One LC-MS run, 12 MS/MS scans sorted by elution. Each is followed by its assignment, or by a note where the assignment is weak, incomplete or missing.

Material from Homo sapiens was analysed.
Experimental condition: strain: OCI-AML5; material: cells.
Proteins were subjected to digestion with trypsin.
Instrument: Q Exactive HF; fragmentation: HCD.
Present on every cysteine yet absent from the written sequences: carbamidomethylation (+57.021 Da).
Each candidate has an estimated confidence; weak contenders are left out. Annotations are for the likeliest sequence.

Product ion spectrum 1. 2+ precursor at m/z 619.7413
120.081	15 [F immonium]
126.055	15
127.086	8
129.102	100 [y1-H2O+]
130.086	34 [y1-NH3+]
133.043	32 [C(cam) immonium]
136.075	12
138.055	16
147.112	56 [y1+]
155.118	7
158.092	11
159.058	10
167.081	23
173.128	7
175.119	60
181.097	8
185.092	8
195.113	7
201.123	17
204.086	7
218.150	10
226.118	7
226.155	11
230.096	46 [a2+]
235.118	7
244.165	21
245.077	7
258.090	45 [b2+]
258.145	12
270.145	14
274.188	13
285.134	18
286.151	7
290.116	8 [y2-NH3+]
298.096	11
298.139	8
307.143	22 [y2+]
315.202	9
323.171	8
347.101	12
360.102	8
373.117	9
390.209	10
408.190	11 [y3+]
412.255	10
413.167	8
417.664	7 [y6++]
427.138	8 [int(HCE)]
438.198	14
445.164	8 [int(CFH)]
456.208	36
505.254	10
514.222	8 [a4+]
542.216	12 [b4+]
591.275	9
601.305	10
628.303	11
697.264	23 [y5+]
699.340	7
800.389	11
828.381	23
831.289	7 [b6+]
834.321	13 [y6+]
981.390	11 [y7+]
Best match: [+26.0157]-ACFHCETCK
Match confidence: 90%
Other possibilities: n/a
Taxon: Homo sapiens

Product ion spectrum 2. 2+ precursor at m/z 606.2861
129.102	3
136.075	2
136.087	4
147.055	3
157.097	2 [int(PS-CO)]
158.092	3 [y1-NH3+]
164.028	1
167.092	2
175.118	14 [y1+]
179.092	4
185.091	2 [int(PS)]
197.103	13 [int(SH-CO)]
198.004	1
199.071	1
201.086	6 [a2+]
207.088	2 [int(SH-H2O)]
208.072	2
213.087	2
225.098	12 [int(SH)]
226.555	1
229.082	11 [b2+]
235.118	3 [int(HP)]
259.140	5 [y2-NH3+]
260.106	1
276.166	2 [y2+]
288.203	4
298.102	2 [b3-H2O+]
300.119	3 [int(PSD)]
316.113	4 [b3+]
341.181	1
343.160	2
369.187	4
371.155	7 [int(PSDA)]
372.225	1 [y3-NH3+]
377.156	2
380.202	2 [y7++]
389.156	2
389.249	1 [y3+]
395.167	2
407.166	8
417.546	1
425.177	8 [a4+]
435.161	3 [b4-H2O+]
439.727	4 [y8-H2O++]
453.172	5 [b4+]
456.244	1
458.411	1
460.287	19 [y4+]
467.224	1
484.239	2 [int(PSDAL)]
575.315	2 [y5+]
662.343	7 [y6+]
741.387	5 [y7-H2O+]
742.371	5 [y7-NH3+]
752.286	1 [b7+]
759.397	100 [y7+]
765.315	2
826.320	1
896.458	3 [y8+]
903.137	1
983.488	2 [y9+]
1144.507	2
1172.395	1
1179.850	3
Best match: [+26.0157]-SDSHPSDALTR
Match confidence: 90%
Other possibilities: n/a
Taxon: Homo sapiens

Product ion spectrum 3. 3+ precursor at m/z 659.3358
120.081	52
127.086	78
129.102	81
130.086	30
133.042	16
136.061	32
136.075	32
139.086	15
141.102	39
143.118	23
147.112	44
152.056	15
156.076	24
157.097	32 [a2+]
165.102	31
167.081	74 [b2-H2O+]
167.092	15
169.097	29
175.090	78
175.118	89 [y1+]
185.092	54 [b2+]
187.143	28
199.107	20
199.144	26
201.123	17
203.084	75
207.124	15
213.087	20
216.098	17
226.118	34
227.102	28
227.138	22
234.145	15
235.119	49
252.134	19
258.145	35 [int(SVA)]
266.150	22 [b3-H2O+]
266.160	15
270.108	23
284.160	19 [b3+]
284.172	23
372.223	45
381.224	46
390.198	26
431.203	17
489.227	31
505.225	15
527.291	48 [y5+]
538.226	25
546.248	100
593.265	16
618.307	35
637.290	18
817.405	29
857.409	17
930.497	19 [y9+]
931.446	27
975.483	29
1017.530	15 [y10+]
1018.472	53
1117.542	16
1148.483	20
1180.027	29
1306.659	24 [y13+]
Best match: [+26.0157]-ASVASEVSTTSSTSKPPTGR
Match confidence: 40%
Other possibilities: other, probability 60%

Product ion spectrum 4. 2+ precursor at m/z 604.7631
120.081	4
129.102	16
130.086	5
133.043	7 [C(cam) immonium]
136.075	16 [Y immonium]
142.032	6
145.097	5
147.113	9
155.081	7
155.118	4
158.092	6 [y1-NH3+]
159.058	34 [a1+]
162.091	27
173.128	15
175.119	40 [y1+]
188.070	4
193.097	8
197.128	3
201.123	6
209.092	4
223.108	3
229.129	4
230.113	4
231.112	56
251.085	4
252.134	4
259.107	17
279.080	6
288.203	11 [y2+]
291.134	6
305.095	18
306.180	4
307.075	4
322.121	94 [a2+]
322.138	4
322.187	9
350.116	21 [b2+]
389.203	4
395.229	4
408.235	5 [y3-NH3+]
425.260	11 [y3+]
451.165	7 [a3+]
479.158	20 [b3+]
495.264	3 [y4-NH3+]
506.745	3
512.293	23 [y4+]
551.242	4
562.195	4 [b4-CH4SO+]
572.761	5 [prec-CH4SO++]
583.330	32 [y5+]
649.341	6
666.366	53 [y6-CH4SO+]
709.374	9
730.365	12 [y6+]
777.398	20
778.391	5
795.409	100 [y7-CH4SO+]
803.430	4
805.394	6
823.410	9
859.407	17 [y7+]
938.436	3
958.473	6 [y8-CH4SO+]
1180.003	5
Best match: [+26.0157]-CYEM[+15.9949]ASHLR
Match confidence: 90%
Other possibilities: n/a
Taxon: Homo sapiens

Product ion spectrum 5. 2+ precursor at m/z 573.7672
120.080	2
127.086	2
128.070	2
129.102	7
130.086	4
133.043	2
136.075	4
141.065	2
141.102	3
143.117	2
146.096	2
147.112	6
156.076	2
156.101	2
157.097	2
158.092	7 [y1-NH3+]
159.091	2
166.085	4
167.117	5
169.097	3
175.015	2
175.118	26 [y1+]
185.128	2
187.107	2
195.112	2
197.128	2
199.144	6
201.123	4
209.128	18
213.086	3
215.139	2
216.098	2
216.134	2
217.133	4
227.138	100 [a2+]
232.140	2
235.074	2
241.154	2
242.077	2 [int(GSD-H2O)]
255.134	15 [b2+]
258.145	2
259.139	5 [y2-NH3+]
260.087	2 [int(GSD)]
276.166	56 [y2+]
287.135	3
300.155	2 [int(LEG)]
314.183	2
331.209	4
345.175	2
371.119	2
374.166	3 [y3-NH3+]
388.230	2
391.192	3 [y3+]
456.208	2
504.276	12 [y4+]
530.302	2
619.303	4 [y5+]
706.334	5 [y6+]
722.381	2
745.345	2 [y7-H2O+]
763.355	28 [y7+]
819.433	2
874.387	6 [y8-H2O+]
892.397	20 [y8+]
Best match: [+26.0157]-DLEGSDIDTR
Match confidence: 85%
Other possibilities: other, probability 15%
Taxon: Homo sapiens

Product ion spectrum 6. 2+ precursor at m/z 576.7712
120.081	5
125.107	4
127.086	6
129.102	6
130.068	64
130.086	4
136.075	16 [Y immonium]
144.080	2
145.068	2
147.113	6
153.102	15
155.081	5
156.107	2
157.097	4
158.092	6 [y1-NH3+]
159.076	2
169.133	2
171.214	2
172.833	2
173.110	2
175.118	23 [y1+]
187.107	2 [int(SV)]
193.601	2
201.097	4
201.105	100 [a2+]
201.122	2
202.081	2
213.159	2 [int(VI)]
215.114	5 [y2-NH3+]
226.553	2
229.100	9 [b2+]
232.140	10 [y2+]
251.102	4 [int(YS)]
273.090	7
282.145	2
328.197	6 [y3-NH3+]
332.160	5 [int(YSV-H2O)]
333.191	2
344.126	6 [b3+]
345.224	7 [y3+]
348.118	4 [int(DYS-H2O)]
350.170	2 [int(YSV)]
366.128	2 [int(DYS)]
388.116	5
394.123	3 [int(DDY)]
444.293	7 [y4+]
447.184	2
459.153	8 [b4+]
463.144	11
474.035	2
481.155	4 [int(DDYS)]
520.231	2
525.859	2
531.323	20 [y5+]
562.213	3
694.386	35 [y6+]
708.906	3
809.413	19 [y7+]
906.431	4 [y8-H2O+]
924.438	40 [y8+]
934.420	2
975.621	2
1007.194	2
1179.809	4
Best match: [+26.0157]-AMDDYSVIGR
Match confidence: 85%
Other possibilities: other, probability 15%
Taxon: Homo sapiens

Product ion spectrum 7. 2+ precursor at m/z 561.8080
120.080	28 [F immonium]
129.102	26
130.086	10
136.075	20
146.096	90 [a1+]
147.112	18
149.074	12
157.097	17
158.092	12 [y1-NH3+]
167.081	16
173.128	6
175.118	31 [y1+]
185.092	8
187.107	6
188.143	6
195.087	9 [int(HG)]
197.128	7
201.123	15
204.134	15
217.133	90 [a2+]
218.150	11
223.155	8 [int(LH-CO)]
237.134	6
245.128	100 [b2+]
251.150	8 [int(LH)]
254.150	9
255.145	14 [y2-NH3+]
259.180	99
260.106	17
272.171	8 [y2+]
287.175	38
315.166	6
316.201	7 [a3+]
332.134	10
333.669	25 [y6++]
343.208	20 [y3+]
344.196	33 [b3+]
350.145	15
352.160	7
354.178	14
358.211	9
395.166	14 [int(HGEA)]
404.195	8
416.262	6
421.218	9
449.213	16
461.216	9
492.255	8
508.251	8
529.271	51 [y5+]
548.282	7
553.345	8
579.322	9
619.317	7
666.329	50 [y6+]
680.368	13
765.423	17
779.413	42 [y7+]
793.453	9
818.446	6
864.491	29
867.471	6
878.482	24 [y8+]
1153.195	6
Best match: [+26.0157]-FAVLHGEAPR
Match confidence: 85%
Other possibilities: other, probability 15%
Taxon: Homo sapiens

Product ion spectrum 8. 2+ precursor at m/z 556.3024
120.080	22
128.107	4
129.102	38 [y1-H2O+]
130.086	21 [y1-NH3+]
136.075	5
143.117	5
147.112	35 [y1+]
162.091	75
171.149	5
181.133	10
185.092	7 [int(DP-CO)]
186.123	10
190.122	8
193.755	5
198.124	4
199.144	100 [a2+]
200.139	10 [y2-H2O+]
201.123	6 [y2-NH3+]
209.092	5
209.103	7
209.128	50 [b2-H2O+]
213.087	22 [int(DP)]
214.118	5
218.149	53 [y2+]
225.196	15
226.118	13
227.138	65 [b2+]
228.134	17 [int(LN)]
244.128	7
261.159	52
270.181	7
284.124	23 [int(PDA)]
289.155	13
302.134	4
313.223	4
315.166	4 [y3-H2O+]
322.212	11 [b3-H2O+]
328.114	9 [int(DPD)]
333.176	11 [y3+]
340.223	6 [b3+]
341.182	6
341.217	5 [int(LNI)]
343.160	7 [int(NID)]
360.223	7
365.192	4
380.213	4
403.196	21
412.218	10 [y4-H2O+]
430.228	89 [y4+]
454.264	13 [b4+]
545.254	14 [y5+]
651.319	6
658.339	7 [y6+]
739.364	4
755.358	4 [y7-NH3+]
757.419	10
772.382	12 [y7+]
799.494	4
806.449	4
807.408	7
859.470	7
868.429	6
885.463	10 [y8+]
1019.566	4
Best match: [+26.0157]-LSLNIDPDAK
Match confidence: 90%
Other possibilities: n/a
Taxon: Homo sapiens

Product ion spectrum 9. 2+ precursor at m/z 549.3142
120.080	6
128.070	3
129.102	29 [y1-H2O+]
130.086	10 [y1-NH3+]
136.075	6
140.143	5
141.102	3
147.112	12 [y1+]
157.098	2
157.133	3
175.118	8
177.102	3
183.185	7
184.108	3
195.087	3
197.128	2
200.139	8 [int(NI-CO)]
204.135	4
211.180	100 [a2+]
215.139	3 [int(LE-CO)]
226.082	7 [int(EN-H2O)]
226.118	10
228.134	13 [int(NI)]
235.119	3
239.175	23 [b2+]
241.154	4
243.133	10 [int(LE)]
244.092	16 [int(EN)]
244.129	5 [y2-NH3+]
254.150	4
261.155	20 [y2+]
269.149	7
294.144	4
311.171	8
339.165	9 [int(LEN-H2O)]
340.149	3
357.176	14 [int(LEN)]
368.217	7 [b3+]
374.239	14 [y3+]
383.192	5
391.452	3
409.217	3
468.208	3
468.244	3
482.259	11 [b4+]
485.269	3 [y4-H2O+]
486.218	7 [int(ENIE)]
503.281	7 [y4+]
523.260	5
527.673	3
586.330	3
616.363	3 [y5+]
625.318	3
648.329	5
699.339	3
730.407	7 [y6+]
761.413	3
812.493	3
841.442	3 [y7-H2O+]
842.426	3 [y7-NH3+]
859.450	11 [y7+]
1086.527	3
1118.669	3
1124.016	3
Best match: [+26.0157]-VLENIELNK
Match confidence: 85%
Other possibilities: other, probability 15%
Taxon: Homo sapiens

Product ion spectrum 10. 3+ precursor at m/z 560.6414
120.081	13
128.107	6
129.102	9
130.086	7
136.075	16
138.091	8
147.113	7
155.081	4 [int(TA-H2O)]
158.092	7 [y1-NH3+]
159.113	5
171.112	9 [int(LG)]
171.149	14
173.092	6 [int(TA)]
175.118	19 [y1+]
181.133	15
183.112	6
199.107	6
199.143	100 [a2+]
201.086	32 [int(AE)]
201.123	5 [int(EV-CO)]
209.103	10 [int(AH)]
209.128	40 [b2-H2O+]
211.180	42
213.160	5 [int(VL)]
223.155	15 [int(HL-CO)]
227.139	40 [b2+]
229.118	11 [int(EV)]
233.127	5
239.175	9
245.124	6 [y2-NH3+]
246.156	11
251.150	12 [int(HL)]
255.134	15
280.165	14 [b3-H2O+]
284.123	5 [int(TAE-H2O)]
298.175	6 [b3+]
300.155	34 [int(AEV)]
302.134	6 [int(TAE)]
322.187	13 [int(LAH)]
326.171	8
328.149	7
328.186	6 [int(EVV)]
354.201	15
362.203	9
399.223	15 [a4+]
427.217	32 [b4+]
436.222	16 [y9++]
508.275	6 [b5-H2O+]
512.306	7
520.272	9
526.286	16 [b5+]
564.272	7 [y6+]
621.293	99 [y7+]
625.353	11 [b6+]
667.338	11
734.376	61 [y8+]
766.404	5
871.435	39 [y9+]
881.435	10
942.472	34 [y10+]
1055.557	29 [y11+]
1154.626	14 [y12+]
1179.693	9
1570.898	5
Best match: [+26.0157]-VTAEVVLAHLGGGSTSR
Match confidence: 80%
Other possibilities: other, probability 20%

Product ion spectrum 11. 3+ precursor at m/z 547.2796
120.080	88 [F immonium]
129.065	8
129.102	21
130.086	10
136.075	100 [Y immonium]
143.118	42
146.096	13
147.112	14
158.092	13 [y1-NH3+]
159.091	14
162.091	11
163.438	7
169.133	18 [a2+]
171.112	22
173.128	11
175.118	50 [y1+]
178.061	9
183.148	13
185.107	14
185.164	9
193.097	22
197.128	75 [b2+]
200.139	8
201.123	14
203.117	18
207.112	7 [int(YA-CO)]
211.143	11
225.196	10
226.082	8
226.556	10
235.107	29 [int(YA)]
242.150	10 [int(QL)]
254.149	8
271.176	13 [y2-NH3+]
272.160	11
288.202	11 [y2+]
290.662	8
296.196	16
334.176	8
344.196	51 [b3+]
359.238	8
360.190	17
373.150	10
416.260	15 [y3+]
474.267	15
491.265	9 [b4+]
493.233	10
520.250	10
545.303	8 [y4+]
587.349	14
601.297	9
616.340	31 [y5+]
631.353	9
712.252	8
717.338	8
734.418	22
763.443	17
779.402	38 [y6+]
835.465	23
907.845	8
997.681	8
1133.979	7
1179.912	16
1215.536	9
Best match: [+26.0157]-IGFFNQQYAEQLR
Match confidence: 90%
Other possibilities: n/a
Taxon: Homo sapiens

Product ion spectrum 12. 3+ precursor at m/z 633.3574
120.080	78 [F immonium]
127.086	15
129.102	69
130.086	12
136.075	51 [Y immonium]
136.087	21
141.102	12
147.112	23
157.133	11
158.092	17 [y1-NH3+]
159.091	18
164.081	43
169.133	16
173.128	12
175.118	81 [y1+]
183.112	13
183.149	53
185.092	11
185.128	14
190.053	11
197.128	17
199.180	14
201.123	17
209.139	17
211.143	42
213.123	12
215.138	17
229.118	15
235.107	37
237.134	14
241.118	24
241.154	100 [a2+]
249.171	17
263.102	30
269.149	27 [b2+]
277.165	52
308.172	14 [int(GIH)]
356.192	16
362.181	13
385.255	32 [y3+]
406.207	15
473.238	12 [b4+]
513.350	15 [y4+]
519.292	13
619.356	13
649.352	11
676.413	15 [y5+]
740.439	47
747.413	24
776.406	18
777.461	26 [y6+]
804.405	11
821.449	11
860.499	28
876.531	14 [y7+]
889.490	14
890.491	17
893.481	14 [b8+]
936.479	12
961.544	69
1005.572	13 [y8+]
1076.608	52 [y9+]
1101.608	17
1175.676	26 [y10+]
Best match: [+26.0157]-ELFGIHVAEVTYKPLR
Match confidence: 90%
Other possibilities: n/a
Taxon: Homo sapiens